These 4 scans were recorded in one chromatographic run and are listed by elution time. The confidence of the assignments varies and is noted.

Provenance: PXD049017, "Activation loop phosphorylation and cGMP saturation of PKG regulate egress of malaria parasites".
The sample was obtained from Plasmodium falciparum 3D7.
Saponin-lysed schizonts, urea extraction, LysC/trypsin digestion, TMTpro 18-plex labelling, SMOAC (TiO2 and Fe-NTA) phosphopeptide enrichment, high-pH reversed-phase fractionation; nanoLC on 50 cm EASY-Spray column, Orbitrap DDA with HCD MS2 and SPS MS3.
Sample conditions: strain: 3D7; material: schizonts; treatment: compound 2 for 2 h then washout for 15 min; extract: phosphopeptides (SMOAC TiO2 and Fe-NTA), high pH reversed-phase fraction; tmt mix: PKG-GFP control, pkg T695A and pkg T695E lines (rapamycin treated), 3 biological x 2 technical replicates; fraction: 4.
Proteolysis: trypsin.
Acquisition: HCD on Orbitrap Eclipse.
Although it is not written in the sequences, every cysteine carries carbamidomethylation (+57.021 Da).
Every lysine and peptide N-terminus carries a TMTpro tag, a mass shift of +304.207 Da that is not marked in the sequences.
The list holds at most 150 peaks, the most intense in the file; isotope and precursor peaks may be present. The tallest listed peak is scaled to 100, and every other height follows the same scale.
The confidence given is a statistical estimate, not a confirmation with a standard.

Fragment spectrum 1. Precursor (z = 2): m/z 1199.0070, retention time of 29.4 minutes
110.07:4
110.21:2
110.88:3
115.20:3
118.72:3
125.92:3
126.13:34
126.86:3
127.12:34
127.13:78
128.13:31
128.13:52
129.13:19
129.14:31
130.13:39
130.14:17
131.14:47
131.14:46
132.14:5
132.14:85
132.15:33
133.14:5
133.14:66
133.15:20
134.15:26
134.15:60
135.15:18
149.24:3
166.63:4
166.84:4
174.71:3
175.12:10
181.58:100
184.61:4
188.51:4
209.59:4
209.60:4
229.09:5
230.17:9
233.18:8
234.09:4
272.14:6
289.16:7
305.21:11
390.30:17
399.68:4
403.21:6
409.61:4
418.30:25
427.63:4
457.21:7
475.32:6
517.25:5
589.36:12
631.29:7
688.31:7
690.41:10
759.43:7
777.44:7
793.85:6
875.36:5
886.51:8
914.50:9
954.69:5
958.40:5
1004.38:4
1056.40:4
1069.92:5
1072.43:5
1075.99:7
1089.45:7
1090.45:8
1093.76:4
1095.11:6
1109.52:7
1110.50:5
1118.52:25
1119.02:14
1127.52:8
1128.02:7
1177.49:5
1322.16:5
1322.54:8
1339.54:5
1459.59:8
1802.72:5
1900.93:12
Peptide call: LGNTSHYS(ph)NTCM(ox)NNNNR (prob. 55%); or LGNTSHY(ph)SNTCM(ox)NNNNR (prob. 25%); or LGNTSHYSNT(ph)CM(ox)NNNNR (prob. 15%)
Positional isomers that this scan does not fully resolve.
Assignments (best match):
| m/z | ion |
|---|---|
| 175.12 | y1 |
| 289.16 | y2 |
| 403.21 | y3 |
| 517.25 | y4 |
| 631.29 | y5 |
| 418.30 | b1 |
| 475.32 | b2 |
| 589.36 | b3 |
| 690.41 | b4 |
| 777.44 | b5 |
| 914.50 | b6 |
| 272.14 | y2-NH3 |
| 1089.45 | y9-CH4SO |
| 759.43 | b5-H2O |
| 875.36 | b12-NH3 2+ |
| 390.30 | a1 |
| 886.51 | a6 |
| 110.07 | immonium H |
| 305.21 | whole tag |
| 126.13 | tag reporter |
| 127.12 | tag reporter |
| 127.13 | tag reporter |
| 128.13 | tag reporter |
| 128.13 | tag reporter |
| 129.13 | tag reporter |
| 129.14 | tag reporter |
| 130.13 | tag reporter |
| 130.14 | tag reporter |
| 131.14 | tag reporter |
| 131.14 | tag reporter |
| 132.14 | tag reporter |
| 132.14 | tag reporter |
| 132.15 | tag reporter |
| 133.14 | tag reporter |
| 133.14 | tag reporter |
| 133.15 | tag reporter |
| 134.15 | tag reporter |
| 134.15 | tag reporter |
| 135.15 | tag reporter |
| 1090.45 | y9-CH4SO 13C |

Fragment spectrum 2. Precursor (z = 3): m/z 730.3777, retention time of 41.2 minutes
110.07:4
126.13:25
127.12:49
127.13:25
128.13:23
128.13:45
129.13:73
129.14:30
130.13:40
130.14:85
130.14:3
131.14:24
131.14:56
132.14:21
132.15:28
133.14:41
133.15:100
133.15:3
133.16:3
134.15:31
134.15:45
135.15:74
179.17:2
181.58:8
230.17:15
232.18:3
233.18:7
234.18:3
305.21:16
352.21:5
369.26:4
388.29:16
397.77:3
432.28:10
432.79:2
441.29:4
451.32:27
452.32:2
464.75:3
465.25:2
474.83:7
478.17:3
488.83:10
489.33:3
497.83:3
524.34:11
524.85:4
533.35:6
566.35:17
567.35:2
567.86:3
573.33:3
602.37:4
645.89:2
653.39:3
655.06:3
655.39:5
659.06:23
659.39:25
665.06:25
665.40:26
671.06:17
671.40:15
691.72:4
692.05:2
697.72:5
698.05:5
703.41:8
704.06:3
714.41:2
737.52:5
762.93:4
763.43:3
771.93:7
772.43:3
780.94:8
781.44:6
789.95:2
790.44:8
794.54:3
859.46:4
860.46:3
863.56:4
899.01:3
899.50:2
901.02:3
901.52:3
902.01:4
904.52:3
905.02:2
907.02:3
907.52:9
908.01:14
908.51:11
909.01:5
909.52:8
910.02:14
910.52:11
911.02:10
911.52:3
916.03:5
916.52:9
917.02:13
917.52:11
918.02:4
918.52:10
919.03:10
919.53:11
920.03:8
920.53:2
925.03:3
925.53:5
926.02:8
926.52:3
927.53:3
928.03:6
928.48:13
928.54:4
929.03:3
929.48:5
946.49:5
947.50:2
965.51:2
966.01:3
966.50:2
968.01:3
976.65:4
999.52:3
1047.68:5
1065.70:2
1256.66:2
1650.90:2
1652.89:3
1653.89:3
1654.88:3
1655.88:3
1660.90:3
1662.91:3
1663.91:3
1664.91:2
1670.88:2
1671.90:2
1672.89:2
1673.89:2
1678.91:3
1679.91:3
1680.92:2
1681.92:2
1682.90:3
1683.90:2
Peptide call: KGS(ph)IASS(ph)SHDK (prob. 80%); or KGS(ph)IASSS(ph)HDK (prob. 15%)
Positional isomers that this scan does not fully resolve.
Assignments (best match):
| m/z | ion |
|---|---|
| 451.32 | y1 |
| 566.35 | y2 |
| 703.41 | y3 |
| 352.21 | y3 2+ |
| 790.44 | y4 |
| 737.52 | b1 |
| 369.26 | b1 2+ |
| 794.54 | b2 |
| 397.77 | b2 2+ |
| 573.33 | b5 2+ |
| 772.43 | y4-H2O |
| 859.46 | y5-H3PO4 |
| 946.49 | y6-H3PO4 |
| 863.56 | b3-H3PO4 |
| 432.28 | b3-H3PO4 2+ |
| 976.65 | b4-H3PO4 |
| 488.83 | b4-H3PO4 2+ |
| 1047.68 | b5-H3PO4 |
| 524.34 | b5-H3PO4 2+ |
| 567.86 | b6-H3PO4 2+ |
| 697.72 | p-H3PO4 3+ |
| 110.07 | immonium H |
| 305.21 | whole tag |
| 126.13 | tag reporter |
| 127.12 | tag reporter |
| 127.13 | tag reporter |
| 128.13 | tag reporter |
| 128.13 | tag reporter |
| 129.13 | tag reporter |
| 129.14 | tag reporter |
| 130.13 | tag reporter |
| 130.14 | tag reporter |
| 130.14 | tag reporter |
| 131.14 | tag reporter |
| 131.14 | tag reporter |
| 132.14 | tag reporter |
| 132.15 | tag reporter |
| 133.14 | tag reporter |
| 133.15 | tag reporter |
| 133.15 | tag reporter |
| 133.16 | tag reporter |
| 134.15 | tag reporter |
| 134.15 | tag reporter |
| 135.15 | tag reporter |
| 432.79 | b3-H3PO4 2+ 13C |
| 452.32 | y1 13C |
| 489.33 | b4-H3PO4 2+ 13C |
| 524.85 | b5-H3PO4 2+ 13C |
| 567.35 | y2 13C |
| 698.05 | p-H3PO4 3+ 13C |
| 860.46 | y5-H3PO4 13C |
| 947.50 | y6-H3PO4 13C |

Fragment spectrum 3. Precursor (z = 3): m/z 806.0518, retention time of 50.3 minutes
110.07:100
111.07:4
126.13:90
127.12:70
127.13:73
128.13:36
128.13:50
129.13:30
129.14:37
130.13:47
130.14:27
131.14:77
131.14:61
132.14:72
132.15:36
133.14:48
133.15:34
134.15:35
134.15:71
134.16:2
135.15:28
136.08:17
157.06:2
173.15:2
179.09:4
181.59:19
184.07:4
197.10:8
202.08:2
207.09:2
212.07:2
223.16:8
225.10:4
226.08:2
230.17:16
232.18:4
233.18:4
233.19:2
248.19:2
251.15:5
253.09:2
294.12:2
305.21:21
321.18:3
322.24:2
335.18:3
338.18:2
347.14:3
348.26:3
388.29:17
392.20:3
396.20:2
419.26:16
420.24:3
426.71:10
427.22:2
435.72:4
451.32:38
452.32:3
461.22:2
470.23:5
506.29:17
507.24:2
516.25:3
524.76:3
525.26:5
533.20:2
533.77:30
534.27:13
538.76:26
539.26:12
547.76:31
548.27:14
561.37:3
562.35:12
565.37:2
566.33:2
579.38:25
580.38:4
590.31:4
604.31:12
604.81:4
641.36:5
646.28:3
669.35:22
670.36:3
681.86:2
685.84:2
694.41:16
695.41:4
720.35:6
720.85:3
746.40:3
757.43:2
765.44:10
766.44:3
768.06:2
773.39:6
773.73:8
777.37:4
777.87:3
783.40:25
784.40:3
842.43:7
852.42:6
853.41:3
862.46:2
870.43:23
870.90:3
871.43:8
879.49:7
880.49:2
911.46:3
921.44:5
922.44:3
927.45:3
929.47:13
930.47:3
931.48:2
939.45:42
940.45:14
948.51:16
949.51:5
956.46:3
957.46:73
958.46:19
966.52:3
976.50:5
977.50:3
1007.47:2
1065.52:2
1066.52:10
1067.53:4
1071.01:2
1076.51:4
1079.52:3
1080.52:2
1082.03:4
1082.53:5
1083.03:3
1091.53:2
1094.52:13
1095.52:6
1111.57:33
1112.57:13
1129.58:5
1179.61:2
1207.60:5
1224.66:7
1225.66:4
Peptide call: NSYNSSHIYS(ph)NADQK (prob. 99%)
Mods: phosphorylation on S10
Stretches of unproven order: none
Assignments:
| m/z | ion |
|---|---|
| 451.32 | y1 |
| 579.38 | y2 |
| 694.41 | y3 |
| 765.44 | y4 |
| 879.49 | y5 |
| 419.26 | b1 |
| 506.29 | b2 |
| 669.35 | b3 |
| 783.40 | b4 |
| 870.43 | b5 |
| 957.46 | b6 |
| 1094.52 | b7 |
| 547.76 | b7 2+ |
| 1207.60 | b8 |
| 604.31 | b8 2+ |
| 685.84 | b9 2+ |
| 561.37 | y2-H2O |
| 562.35 | y2-NH3 |
| 862.46 | y5-NH3 |
| 948.51 | y6-H3PO4 |
| 1111.57 | y7-H3PO4 |
| 1224.66 | y8-H3PO4 |
| 852.42 | b5-H2O |
| 939.45 | b6-H2O |
| 1076.51 | b7-H2O |
| 538.76 | b7-H2O 2+ |
| 720.35 | b10-H3PO4 2+ |
| 777.37 | b11-H3PO4 2+ |
| 641.36 | a3 |
| 842.43 | a5 |
| 929.47 | a6 |
| 1066.52 | a7 |
| 1179.61 | a8 |
| 773.39 | p-H3PO4 3+ |
| 184.07 | int NS-H2O |
| 197.10 | int SH-CO |
| 202.08 | int NS |
| 207.09 | int SH-H2O |
| 223.16 | int HI-CO |
| 225.10 | int SH |
| 251.15 | int HI |
| 338.18 | int SHI |
| 110.07 | immonium H |
| 136.08 | immonium Y |
| 305.21 | whole tag |
| 126.13 | tag reporter |
| 127.12 | tag reporter |
| 127.13 | tag reporter |
| 128.13 | tag reporter |
| 128.13 | tag reporter |
| 129.13 | tag reporter |
| 129.14 | tag reporter |
| 130.13 | tag reporter |
| 130.14 | tag reporter |
| 131.14 | tag reporter |
| 131.14 | tag reporter |
| 132.14 | tag reporter |
| 132.15 | tag reporter |
| 133.14 | tag reporter |
| 133.15 | tag reporter |
| 134.15 | tag reporter |
| 134.15 | tag reporter |
| 134.16 | tag reporter |
| 135.15 | tag reporter |
| 111.07 | immonium H 13C |
| 452.32 | y1 13C |
| 539.26 | b7-H2O 2+ 13C |
| 548.27 | b7 2+ 13C |
| 580.38 | y2 13C |
| 604.81 | b8 2+ 13C |
| 670.36 | b3 13C |
| 695.41 | y3 13C |
| 720.85 | b10-H3PO4 2+ 13C |
| 766.44 | y4 13C |
| 773.73 | p-H3PO4 3+ 13C |
| 777.87 | b11-H3PO4 2+ 13C |
| 784.40 | b4 13C |
| 853.41 | b5-H2O 13C |
| 871.43 | b5 13C |
| 880.49 | y5 13C |
| 930.47 | a6 13C |
| 940.45 | b6-H2O 13C |
| 949.51 | y6-H3PO4 13C |
| 958.46 | b6 13C |
| 1067.53 | a7 13C |
| 1095.52 | b7 13C |
| 1112.57 | y7-H3PO4 13C |
| 1225.66 | y8-H3PO4 13C |

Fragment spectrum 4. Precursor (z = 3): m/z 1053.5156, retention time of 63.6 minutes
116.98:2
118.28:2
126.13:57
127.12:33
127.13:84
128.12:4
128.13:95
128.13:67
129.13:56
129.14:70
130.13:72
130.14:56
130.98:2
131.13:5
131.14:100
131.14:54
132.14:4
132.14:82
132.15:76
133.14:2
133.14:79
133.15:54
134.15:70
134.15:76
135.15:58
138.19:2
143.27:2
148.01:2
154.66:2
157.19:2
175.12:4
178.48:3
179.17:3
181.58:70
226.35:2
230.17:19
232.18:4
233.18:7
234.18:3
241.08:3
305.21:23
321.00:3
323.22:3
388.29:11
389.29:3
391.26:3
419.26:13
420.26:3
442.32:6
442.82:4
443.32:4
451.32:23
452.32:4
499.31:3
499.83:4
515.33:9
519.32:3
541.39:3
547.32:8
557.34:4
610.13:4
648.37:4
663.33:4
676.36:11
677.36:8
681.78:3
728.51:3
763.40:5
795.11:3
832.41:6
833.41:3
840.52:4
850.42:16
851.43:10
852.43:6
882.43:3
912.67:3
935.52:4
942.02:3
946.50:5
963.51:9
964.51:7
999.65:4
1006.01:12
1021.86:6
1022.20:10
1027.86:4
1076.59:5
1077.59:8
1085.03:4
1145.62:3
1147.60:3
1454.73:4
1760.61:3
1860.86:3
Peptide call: NQESSILS(ph)NSNDEQDDDKK (prob. 60%); or NQESSILSNS(ph)NDEQDDDKK (prob. 40%)
Positional isomers that this scan does not fully resolve.
Assignments (best match):
| m/z | ion |
|---|---|
| 451.32 | y1 |
| 442.32 | y2 2+ |
| 499.83 | y3 2+ |
| 557.34 | y4 2+ |
| 419.26 | b1 |
| 547.32 | b2 |
| 676.36 | b3 |
| 763.40 | b4 |
| 850.42 | b5 |
| 963.51 | b6 |
| 1076.59 | b7 |
| 832.41 | b5-H2O |
| 1145.62 | b8-H3PO4 |
| 391.26 | a1 |
| 519.32 | a2 |
| 648.37 | a3 |
| 935.52 | a6 |
| 305.21 | whole tag |
| 126.13 | tag reporter |
| 127.12 | tag reporter |
| 127.13 | tag reporter |
| 128.12 | tag reporter |
| 128.13 | tag reporter |
| 128.13 | tag reporter |
| 129.13 | tag reporter |
| 129.14 | tag reporter |
| 130.13 | tag reporter |
| 130.14 | tag reporter |
| 131.13 | tag reporter |
| 131.14 | tag reporter |
| 131.14 | tag reporter |
| 132.14 | tag reporter |
| 132.14 | tag reporter |
| 132.15 | tag reporter |
| 133.14 | tag reporter |
| 133.14 | tag reporter |
| 133.15 | tag reporter |
| 134.15 | tag reporter |
| 134.15 | tag reporter |
| 135.15 | tag reporter |
| 420.26 | b1 13C |
| 442.82 | y2 2+ 13C |
| 443.32 | y2 2+ 13C2 |
| 452.32 | y1 13C |
| 677.36 | b3 13C |
| 833.41 | b5-H2O 13C |
| 851.43 | b5 13C |
| 852.43 | b5 13C2 |
| 964.51 | b6 13C |